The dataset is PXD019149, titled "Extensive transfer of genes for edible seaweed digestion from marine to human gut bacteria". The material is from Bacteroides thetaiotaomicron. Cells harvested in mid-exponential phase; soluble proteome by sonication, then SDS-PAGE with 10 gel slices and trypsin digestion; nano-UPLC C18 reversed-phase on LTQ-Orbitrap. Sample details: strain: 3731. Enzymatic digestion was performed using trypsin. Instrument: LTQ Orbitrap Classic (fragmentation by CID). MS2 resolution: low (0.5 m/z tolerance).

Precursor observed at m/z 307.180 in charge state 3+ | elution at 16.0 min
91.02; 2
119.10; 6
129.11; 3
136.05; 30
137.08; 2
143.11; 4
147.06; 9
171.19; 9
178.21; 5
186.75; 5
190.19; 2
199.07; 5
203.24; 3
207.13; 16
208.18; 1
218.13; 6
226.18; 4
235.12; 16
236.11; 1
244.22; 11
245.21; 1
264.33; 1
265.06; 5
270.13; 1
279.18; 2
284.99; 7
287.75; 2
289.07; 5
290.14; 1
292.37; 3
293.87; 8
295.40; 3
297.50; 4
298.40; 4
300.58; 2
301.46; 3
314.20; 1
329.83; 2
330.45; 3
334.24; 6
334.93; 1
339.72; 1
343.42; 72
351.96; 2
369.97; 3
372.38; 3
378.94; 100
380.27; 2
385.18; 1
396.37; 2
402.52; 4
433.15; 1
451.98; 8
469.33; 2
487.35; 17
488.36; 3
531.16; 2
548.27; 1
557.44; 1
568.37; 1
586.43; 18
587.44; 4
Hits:
  YAVVDKPK, probability 99%
PTMs: none; Calculated monoisotopic mass: 918.5175 Da; Matched intensity: 70%; Cleavages seen: 7 of 7; Source protein: Fumarate reductase (BatF92_43250, A0A0P0ENZ9); Neutral mass: 918.518 Da; Stretches of unproven order: none
Assignments:
* 129.11 = y1-18
* 136.05 = immonium Y
* 147.06 = y1
* 207.13 = a2
* 226.18 = y2-18
* 235.12 = b2
* 244.22 = y2
* 293.87 = y5(2+)
* 334.24 = b3
* 343.42 = y6(2+)
* 372.38 = y3
* 378.94 = y7(2+)
* 487.35 = y4
* 488.36 = y4 M+1
* 586.43 = y5
* 587.44 = y5 M+1